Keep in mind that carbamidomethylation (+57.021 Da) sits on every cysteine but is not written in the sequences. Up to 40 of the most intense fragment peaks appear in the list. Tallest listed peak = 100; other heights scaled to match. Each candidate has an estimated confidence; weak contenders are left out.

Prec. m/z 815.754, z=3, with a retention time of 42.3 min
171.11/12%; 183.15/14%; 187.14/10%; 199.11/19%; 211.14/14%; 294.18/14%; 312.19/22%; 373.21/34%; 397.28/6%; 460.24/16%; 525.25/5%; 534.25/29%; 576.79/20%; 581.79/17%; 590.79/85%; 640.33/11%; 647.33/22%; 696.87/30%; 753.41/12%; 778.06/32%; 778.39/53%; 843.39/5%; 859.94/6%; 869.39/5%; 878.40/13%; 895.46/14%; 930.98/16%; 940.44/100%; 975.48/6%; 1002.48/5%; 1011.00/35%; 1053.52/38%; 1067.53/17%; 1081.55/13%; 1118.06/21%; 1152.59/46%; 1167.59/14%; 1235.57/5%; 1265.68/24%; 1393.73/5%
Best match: IPTICAASAGTHIVLPGYYSPEK
Conf.: 99%
Alternative assignments: none close
PTMs: only the fixed ones; Formula: C111H173N27O33S; Matched intensity: 83%; Order taken from the database: S8-H12, G17-Y19, P21-K23
Peak labels:
- int(PT-CO), 171.11
- a2+, 183.15
- int(PT), 199.11
- b2+, 211.14
- b3-H2O+, 294.18
- b3+, 312.19
- y3+, 373.21
- y4+, 460.24
- b12-H2O++, 581.79
- b12++, 590.79
- b13++, 647.33
- b14++, 696.87
- b15++, 753.41
- y22+++, 778.06
- y22+++ 13C, 778.39
- y7+, 843.39
- y16++, 859.94
- y17++, 895.46
- y18++, 930.98
- y8+, 940.44
- y19-NH3++, 1002.48
- y19++, 1011.00
- y9+, 1053.52
- y20++, 1067.53
- y21++, 1118.06
- y10+, 1152.59
- y11+, 1265.68

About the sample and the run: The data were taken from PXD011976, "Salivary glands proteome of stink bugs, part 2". Taxonomy: Nezara viridula. Experimental condition: material: salivary glands; sex and stage: mature female; extract: soluble protein extract, trypsin digest. The proteins had been digested by trypsin. Instrument: Q Exactive Plus.